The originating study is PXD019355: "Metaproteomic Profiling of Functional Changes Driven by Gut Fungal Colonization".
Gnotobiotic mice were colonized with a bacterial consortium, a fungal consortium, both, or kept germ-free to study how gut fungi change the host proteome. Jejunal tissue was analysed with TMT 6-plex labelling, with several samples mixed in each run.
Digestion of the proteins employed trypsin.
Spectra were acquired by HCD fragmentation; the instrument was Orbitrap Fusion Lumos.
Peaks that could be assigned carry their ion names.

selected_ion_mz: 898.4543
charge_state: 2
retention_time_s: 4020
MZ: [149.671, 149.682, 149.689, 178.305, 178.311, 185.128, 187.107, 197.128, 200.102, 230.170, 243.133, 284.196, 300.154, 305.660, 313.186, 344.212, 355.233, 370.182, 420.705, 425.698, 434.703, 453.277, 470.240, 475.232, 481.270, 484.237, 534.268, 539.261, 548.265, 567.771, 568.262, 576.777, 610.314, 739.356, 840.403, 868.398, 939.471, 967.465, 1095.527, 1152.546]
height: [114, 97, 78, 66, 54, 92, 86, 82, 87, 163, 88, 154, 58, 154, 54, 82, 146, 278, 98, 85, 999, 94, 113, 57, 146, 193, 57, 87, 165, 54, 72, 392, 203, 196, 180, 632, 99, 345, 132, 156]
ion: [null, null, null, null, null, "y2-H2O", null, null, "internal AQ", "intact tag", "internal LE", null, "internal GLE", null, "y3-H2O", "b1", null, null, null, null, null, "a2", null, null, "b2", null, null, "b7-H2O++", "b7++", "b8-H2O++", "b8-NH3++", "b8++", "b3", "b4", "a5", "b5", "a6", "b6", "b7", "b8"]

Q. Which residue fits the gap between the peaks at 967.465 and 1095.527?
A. The gap equals 128.062 and corresponds to glutamine (Q), which has a residue mass of 128.059.

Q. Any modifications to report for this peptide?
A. The answer is yes: a TMT 6/10/11-plex tag on the N-terminus.

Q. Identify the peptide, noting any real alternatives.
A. [TMT6plex]-NHEEEVQGLEAQIA, secure